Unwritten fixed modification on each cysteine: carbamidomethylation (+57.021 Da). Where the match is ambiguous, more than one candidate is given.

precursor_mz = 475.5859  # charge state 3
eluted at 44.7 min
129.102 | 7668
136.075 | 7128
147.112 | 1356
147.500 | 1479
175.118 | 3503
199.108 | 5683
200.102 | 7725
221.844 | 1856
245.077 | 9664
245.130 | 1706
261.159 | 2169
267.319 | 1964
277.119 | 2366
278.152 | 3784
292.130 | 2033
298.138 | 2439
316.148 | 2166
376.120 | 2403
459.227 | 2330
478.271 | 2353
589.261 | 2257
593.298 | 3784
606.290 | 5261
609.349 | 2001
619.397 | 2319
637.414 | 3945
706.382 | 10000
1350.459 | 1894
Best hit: SKENFILDSLMK [99%]
Elemental formula: C63H105N15O20S | Taxon: Saccharomyces cerevisiae | Order taken from the database: S1-F5, S9-L10
Explained peaks: 129.102 -> y1-18; 147.112 -> y1; 199.108 -> b2-17; 278.152 -> y2; 478.271 -> y4; 589.261 -> b5-17; 593.298 -> y5; 606.290 -> b5; 706.382 -> y6

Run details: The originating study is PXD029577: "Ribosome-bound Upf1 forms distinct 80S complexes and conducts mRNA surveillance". The sample is from Saccharomyces cerevisiae. Sample details: method: Orbitrap Fusion Lumos, C-terminal FLAG tag dataset. Digestion: trypsin.